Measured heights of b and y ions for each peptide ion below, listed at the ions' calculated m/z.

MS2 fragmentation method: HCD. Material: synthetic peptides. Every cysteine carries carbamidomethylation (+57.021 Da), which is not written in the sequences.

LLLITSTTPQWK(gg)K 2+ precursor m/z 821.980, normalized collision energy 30
- mz=147.11 int=5 = y1
- mz=227.18 int=100 = b2
- mz=340.26 int=70 = b3
- mz=389.25 int=15 = y2
- mz=453.34 int=7 = b4
- mz=545.29 int=1 = y8++
- mz=554.39 int=4 = b5
- mz=575.33 int=15 = y3
- mz=595.81 int=6 = y9++
- mz=652.35 int=5 = y10++
- mz=703.39 int=3 = y4
- mz=708.90 int=5 = y11++
- mz=800.44 int=75 = y5
- mz=901.49 int=22 = y6
- mz=1002.54 int=21 = y7
- mz=1089.57 int=46 = y8
- mz=1190.62 int=89 = y9
- mz=1303.70 int=24 = y10
- mz=1416.78 int=9 = y11

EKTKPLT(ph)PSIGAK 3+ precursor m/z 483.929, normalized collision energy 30
- mz=147.11 int=37 = y1
- mz=218.15 int=6 = y2
- mz=258.14 int=10 = b2
- mz=275.17 int=17 = y3
- mz=286.67 int=32 = y6++
- mz=359.19 int=2 = b3
- mz=388.26 int=14 = y4
- mz=475.29 int=22 = y5
- mz=482.25 int=36 = y9++
- mz=546.30 int=13 = y10++
- mz=572.34 int=100 = y6
- mz=596.82 int=22 = y11++
- mz=963.49 int=28 = y9

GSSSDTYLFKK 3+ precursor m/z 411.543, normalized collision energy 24
- mz=145.06 int=16 = b2
- mz=147.11 int=7 = y1
- mz=268.18 int=4 = y4++
- mz=275.21 int=6 = y2
- mz=349.72 int=2 = y5++
- mz=400.24 int=7 = y6++
- mz=422.28 int=17 = y3
- mz=457.75 int=15 = y7++
- mz=501.27 int=36 = y8++
- mz=535.20 int=1 = b6
- mz=535.36 int=17 = y4
- mz=544.78 int=100 = y9++
- mz=588.30 int=5 = y10++
- mz=698.42 int=11 = y5
- mz=799.47 int=9 = y6
- mz=914.50 int=11 = y7
- mz=1001.53 int=2 = y8

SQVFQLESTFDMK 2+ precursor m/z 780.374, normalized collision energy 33
- mz=147.11 int=7 = y1
- mz=216.10 int=100 = b2
- mz=278.15 int=15 = y2
- mz=315.17 int=30 = b3
- mz=393.18 int=8 = y3
- mz=462.23 int=3 = b4
- mz=540.25 int=7 = y4
- mz=623.29 int=2 = y10++
- mz=641.30 int=8 = y5
- mz=703.38 int=1 = b6
- mz=728.33 int=18 = y6
- mz=857.37 int=16 = y7
- mz=970.46 int=21 = y8
- mz=1098.51 int=9 = y9
- mz=1245.58 int=27 = y10
- mz=1344.65 int=10 = y11

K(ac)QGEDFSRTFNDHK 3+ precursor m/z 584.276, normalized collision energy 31
- mz=147.11 int=8 = y1
- mz=284.17 int=28 = y2
- mz=299.17 int=25 = b2
- mz=356.19 int=2 = b3
- mz=513.24 int=1 = y4
- mz=576.28 int=12 = y9++
- mz=600.26 int=3 = b5
- mz=633.80 int=7 = y10++
- mz=698.32 int=2 = y11++
- mz=726.83 int=100 = y12++
- mz=734.33 int=5 = b12++
- mz=761.36 int=2 = y6
- mz=790.86 int=19 = y13++
- mz=802.86 int=2 = b13++
- mz=1467.65 int=2 = b12

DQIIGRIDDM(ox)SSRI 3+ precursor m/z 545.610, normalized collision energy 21
- mz=244.09 int=63 = b2
- mz=357.18 int=24 = b3
- mz=462.27 int=1 = y4
- mz=470.26 int=4 = b4
- mz=527.28 int=1 = b5
- mz=554.77 int=2 = y9++
- mz=583.29 int=51 = y10++
- mz=609.30 int=2 = y5
- mz=639.83 int=100 = y11++
- mz=696.37 int=91 = y12++

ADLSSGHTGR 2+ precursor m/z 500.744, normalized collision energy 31
- mz=175.12 int=10 = y1
- mz=187.07 int=20 = b2
- mz=232.14 int=8 = y2
- mz=264.14 int=4 = y5++
- mz=300.16 int=17 = b3
- mz=307.65 int=14 = y6++
- mz=333.19 int=17 = y3
- mz=351.17 int=43 = y7++
- mz=387.19 int=7 = b4
- mz=407.71 int=76 = y8++
- mz=465.23 int=26 = y9++
- mz=470.25 int=14 = y4
- mz=527.27 int=32 = y5
- mz=614.30 int=66 = y6
- mz=668.30 int=3 = b7
- mz=701.33 int=100 = y7
- mz=769.35 int=2 = b8
- mz=814.42 int=24 = y8
- mz=929.44 int=4 = y9

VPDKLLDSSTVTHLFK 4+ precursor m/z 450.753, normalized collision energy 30
- mz=147.11 int=37 = y1
- mz=197.13 int=8 = b2
- mz=272.67 int=7 = y4++
- mz=294.18 int=33 = y2
- mz=323.19 int=11 = y5++
- mz=372.72 int=10 = y6++
- mz=407.27 int=27 = y3
- mz=423.25 int=16 = y7++
- mz=440.25 int=4 = b4
- mz=465.25 int=12 = b13+++
- mz=466.76 int=14 = y8++
- mz=478.26 int=4 = b9++
- mz=496.95 int=6 = y13+++
- mz=510.28 int=20 = y9++
- mz=535.29 int=16 = y14+++
- mz=544.32 int=34 = y4
- mz=553.33 int=7 = b5
- mz=567.65 int=83 = y15+++
- mz=567.79 int=20 = y10++
- mz=624.34 int=15 = y11++
- mz=645.37 int=100 = y5
- mz=680.88 int=12 = y12++
- mz=744.44 int=49 = y6
- mz=744.92 int=25 = y13++
- mz=802.44 int=22 = y14++
- mz=845.49 int=48 = y7
- mz=932.52 int=18 = y8
- mz=1019.55 int=18 = y9
- mz=1134.58 int=11 = y10
- mz=1247.66 int=7 = y11

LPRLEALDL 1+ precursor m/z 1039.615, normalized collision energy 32
- mz=367.25 int=9 = b3
- mz=609.37 int=15 = b5
- mz=680.41 int=3 = b6
- mz=793.49 int=9 = b7
- mz=829.48 int=11 = y7
- mz=908.52 int=100 = b8
- mz=926.53 int=75 = y8

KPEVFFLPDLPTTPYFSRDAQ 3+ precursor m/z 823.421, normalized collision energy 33
- mz=147.08 int=26 = y1
- mz=226.15 int=5 = b2
- mz=355.20 int=3 = b3
- mz=362.17 int=2 = y6++
- mz=454.27 int=11 = b4
- mz=489.24 int=4 = y4
- mz=492.23 int=25 = y8++
- mz=537.29 int=4 = b9++
- mz=542.76 int=6 = y9++
- mz=576.27 int=12 = y5
- mz=593.83 int=2 = b10++
- mz=601.33 int=9 = b5
- mz=641.81 int=14 = y11++
- mz=723.34 int=23 = y6
- mz=748.40 int=21 = b6
- mz=861.49 int=63 = b7
- mz=886.41 int=17 = y7
- mz=983.46 int=100 = y8
- mz=1073.57 int=32 = b9
- mz=1084.51 int=14 = y9
- mz=1161.59 int=2 = b20++
- mz=1185.55 int=13 = y10
- mz=1186.65 int=32 = b10
- mz=1282.61 int=21 = y11

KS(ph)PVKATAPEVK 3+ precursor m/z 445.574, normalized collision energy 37
- mz=147.11 int=44 = y1
- mz=236.64 int=9 = y4++
- mz=246.18 int=70 = y2
- mz=296.10 int=20 = b2
- mz=346.18 int=3 = b6++
- mz=375.22 int=8 = y3
- mz=422.25 int=5 = y8++
- mz=472.28 int=100 = y4
- mz=492.22 int=11 = b4
- mz=520.31 int=3 = y10++
- mz=543.31 int=25 = y5
- mz=620.32 int=2 = b5
- mz=644.36 int=23 = y6
- mz=715.40 int=25 = y7
- mz=843.49 int=11 = y8
- mz=863.44 int=5 = b8
- mz=942.56 int=2 = y9

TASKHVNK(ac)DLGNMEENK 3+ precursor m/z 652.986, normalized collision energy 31
- mz=147.11 int=7 = y1
- mz=173.09 int=34 = b2
- mz=261.16 int=26 = y2
- mz=390.20 int=16 = y3
- mz=454.75 int=12 = b8++
- mz=512.26 int=77 = b9++
- mz=519.24 int=15 = y4
- mz=568.81 int=16 = b10++
- mz=597.32 int=11 = b11++
- mz=624.35 int=16 = b6
- mz=650.28 int=29 = y5
- mz=654.34 int=30 = b12++
- mz=738.39 int=12 = b7
- mz=785.37 int=32 = y13++
- mz=821.35 int=100 = y7
- mz=892.93 int=34 = y15++
- mz=934.43 int=34 = y8
- mz=1023.52 int=15 = b9
- mz=1049.46 int=11 = y9